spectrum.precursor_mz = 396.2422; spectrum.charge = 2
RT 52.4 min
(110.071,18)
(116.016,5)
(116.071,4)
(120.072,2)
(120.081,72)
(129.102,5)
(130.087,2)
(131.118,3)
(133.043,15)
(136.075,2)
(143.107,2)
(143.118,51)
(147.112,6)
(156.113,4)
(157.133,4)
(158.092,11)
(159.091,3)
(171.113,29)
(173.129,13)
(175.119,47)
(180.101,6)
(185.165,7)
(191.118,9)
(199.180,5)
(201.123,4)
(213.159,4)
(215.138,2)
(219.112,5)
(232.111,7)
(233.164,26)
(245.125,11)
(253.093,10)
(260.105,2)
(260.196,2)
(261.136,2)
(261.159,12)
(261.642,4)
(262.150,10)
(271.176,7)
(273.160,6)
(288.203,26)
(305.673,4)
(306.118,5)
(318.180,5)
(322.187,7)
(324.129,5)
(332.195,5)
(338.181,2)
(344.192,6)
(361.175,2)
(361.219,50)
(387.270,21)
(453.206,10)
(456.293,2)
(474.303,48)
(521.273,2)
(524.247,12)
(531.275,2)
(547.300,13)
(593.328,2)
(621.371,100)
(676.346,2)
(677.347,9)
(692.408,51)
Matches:
  VAFLVSR [almost certain]
Modified residues: none | Molecular formula: C37H62N10O9 | Error: -0.3 ppm | Matched intensity: 67% | Bond coverage: 6 of 6 | Protein: Retrotransposon Gag-like protein 6 (RTL6, Q6ICC9) | Species: Homo sapiens | Order not fixed by the main ion series: none
Ion assignments: y1 = 175.119; y2 = 262.150; y3 = 361.219; y4 = 474.303; y5 = 621.371; y6 = 692.408; b2 = 171.113; b3 = 318.180; y1-NH3 = 158.092; y2-NH3 = 245.125; y3-NH3 = 344.192; y4-H2O = 456.293; a2 = 143.118; int(LV-CO) = 185.165; int(AF-CO) = 191.118; int(LV) = 213.159; int(AF) = 219.112; int(FL-CO) = 233.164; int(FL) = 261.159; int(AFL) = 332.195; Imm-F = 120.081

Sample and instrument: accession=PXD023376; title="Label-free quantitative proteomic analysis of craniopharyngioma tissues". This sample is of Homo sapiens origin. Sample details: material: tumor tissue; clinical group: adamantinomatous craniopharyngioma. Proteins were digested with trypsin. Spectra were acquired by HCD fragmentation; the instrument was Q Exactive Plus.